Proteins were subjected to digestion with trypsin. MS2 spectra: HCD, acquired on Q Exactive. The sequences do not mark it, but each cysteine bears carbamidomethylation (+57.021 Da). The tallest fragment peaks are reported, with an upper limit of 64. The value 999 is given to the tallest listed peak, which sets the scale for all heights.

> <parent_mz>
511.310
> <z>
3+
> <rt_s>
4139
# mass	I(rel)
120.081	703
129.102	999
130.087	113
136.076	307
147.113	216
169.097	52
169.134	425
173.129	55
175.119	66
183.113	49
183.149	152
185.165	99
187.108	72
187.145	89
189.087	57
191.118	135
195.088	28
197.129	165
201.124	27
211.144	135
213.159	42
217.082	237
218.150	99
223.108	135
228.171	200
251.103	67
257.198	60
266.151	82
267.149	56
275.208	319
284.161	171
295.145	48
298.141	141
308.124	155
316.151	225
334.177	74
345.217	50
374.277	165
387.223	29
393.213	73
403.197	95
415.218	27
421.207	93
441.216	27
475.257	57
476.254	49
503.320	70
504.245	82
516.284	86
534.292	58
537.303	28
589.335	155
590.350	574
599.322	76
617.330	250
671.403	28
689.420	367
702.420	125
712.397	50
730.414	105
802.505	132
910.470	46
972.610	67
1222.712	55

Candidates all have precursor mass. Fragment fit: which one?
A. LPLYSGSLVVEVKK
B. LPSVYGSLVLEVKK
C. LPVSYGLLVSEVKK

C; LPVSYGLLVSEVKK. Count of matched b and y ions: 5 for A, 7 for B and 13 for C.

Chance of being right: 99%
Peak labels: 129.102 (y1-H2O) | 130.087 (y1-NH3) | 136.076 (imm(Y)) | 147.113 (y1) | 183.149 (a2) | 211.144 (b2) | 257.198 (y2-H2O) | 266.151 (internal PVS-H2O) | 275.208 (y2) | 284.161 (internal PVS) | 298.141 (internal VSE-H2O) | 308.124 (internal SYG) | 316.151 (internal VSE) | 334.177 (internal YGL) | 345.217 (y6 2+) | 374.277 (y3) | 415.218 (internal VSEV) | 421.207 (internal SYGL) | 503.320 (y4) | 504.245 (internal PVSYG) | 589.335 (a6) | 590.350 (y5) | 599.322 (b6-H2O) | 617.330 (b6) | 671.403 (y6-H2O) | 689.420 (y6) | 702.420 (a7) | 730.414 (b7) | 802.505 (y7) | 972.610 (y9) | 1222.712 (y11)